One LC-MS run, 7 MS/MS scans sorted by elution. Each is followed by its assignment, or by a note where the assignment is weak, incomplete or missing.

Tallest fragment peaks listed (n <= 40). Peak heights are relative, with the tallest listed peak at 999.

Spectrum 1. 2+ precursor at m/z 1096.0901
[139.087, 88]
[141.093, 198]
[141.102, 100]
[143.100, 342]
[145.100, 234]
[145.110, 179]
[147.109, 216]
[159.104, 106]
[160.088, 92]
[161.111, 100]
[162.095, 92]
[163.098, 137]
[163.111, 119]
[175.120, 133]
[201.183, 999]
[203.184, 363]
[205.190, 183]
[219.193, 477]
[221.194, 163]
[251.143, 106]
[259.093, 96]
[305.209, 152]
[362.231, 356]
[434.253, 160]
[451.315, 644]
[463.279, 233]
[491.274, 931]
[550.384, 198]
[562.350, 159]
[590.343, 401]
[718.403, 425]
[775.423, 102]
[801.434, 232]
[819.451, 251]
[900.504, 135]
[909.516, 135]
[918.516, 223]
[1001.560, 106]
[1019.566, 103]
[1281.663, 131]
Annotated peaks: b2 = 491.27; y1 = 451.32; b4 = 718.40; b3 = 590.34; b1 = 362.23; b5 = 819.45; a2 = 463.28; b5-H2O = 801.43; b6 = 918.52; y2 = 550.38; a3 = 562.35; whole tag = 305.21; b6-H2O = 900.50; y5 = 909.52; b9 = 1281.66; b7-H2O = 1001.56; b7 = 1019.57; int EE = 259.09
Peptide: [+304.2054]-GEVQTVTFDTEEVK[+304.2054] selected as M+1
P(correct): 0.99
Other contenders: none

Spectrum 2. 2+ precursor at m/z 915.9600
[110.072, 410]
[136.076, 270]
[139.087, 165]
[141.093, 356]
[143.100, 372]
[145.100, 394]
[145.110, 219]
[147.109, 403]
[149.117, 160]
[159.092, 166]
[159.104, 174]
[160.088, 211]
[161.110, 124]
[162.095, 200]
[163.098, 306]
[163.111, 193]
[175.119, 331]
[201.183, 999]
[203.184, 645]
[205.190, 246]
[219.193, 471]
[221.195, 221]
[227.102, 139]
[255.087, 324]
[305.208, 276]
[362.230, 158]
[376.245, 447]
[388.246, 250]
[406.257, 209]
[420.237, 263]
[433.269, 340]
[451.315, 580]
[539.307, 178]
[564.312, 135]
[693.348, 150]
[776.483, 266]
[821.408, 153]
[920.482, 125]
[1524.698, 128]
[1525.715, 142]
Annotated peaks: nothing assigned
Peptide: not identified

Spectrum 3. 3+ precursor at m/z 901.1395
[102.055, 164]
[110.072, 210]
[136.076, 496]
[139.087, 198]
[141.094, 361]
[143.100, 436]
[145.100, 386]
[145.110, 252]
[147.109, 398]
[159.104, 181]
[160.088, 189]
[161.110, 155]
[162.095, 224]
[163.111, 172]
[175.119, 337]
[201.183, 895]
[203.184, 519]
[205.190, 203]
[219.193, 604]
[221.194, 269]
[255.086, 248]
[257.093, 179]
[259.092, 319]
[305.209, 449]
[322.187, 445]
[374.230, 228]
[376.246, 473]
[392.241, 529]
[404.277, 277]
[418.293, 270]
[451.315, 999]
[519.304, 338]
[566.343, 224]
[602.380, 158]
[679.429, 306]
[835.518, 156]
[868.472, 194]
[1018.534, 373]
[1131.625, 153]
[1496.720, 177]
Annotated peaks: y1 = 451.32; b1 = 392.24; b7 = 1018.53; y3 = 679.43; y2 = 566.34; imm. E = 102.06; b3 = 602.38; y5 = 835.52; b8 = 1131.63
Peptide: [+304.2054]-SPLSAEELM[+15.9949]TIEDEGVLDK[+304.2054] selected as M+1
P(correct): 0.90
Other contenders: none

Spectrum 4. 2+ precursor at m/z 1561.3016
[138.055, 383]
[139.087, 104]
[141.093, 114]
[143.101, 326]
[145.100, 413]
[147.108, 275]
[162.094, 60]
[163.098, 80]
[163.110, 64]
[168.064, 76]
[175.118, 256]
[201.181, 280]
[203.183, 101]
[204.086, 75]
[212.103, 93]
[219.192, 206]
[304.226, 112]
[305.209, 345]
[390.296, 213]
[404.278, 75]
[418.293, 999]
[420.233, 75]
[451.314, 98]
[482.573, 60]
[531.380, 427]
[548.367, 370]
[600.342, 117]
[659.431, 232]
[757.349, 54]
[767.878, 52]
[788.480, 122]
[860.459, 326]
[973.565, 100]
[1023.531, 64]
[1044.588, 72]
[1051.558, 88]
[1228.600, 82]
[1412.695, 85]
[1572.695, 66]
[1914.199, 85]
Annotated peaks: b1 = 418.29; b2 = 531.38; y7 = 860.46; y1 = 175.12; b3 = 659.43; a1 = 390.30; b4 = 788.48; y5 = 600.34; b6 = 973.57; b7 = 1044.59; y8 = 1023.53
Peptide: [+304.2054]-LLQEGQALEYVC[+57.0215]PSGFYPYPVQTR selected as M+2
P(correct): 0.90
Other contenders: none

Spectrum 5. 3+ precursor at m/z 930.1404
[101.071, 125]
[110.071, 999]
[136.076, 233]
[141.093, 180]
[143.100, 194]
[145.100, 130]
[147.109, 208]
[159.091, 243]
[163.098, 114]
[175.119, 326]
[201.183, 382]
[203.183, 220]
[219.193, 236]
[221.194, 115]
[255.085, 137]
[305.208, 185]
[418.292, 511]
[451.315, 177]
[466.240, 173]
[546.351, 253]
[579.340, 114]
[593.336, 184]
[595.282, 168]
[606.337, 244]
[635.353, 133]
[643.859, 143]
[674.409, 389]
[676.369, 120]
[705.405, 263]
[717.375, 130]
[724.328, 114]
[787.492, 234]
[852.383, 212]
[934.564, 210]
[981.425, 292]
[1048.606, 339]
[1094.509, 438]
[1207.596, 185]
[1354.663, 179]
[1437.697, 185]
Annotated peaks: imm. H = 110.07; b1 = 418.29; y8 = 1094.51; b3 = 674.41; b6 = 1048.61; y1 = 175.12; y7 = 981.43; b2 = 546.35; b4 = 787.49; imm. Y = 136.08; y6 = 852.38; b5 = 934.56; y11-CH4SO = 1437.70; y9 = 1207.60; b7^2 = 593.34; y10 = 1354.66; y3 = 466.24; y4 = 595.28; b8^2 = 643.86; b8-NH3^2 = 635.35; b9^2 = 717.38; imm. Q = 101.07; y5 = 724.33
Peptide: [+304.2054]-LQQLFNHTM[+15.9949]FILEQEEYQR selected as M+1
P(correct): 0.99
Other contenders: none

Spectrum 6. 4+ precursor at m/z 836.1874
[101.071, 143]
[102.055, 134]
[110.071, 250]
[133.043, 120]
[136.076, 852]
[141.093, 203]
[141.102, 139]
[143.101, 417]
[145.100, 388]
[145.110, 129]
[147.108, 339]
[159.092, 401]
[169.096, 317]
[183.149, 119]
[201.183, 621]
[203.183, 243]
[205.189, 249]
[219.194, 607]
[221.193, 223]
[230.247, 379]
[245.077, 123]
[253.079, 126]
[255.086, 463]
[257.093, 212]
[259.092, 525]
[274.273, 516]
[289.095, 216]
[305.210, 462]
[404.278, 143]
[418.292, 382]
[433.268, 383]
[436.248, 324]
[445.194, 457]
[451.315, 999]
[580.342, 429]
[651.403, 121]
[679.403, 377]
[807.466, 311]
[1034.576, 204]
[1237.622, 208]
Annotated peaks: y2-H2O = 259.09; whole tag = 305.21; y4 = 445.19; b2 = 580.34; imm. W = 159.09; b1 = 433.27; b3 = 679.40; b4 = 807.47; b7 = 1237.62; imm. Q = 101.07; imm. E = 102.06; a3 = 651.40; imm. C(cam) = 133.04
Peptide: [+304.2054]-QFVQWDELLC[+57.0215]QLEAATQVK[+304.2054]PAEE selected as M+1
P(correct): 0.85
Other contenders: none

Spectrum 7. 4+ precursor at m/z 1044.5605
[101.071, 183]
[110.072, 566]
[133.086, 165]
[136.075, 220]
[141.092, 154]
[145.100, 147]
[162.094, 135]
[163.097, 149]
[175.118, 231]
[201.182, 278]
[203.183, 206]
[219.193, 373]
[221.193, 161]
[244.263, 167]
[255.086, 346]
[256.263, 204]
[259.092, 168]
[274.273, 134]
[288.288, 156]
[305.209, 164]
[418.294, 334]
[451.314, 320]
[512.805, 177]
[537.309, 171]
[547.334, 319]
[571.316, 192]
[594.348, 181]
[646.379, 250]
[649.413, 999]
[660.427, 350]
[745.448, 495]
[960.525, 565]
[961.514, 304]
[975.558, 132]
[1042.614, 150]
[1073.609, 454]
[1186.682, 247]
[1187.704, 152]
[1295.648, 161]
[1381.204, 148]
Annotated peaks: y3 = 649.41; imm. H = 110.07; b6 = 960.53; b7 = 1073.61; b1 = 418.29; y1 = 451.31; b2 = 547.33; y13-H2O^2 = 961.51; b8 = 1186.68; imm. Y = 136.08; imm. Q = 101.07; whole tag = 305.21
Peptide: [+304.2054]-LEIGQDLIQVAVAQYADTVRPEFYFNTHPTK[+304.2054] selected as M+3
P(correct): 0.65
Other contenders: [+304.2054]-LEIGQDLIQVAVAQYADTVRPEFYFN[+0.9840]THPTK[+304.2054] selected as M+2 [0.15]; [+304.2054]-LEIGQDLIQVAVAQ[+0.9840]YADTVRPEFYFNTHPTK[+304.2054] selected as M+2 [0.05]

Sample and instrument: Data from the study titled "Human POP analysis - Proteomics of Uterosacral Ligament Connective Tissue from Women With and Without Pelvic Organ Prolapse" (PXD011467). The sample was taken from Homo sapiens. The study looks for proteins that differ in uterosacral ligament connective tissue between women with pelvic organ prolapse and control women. Tissue from four prolapse patients and four controls was labelled with iTRAQ, and the labelled samples were pooled and analysed together; candidates were checked by western blot. The sample: material: uterosacral ligament connective tissue. Cleaved with trypsin. The instrument was Q Exactive.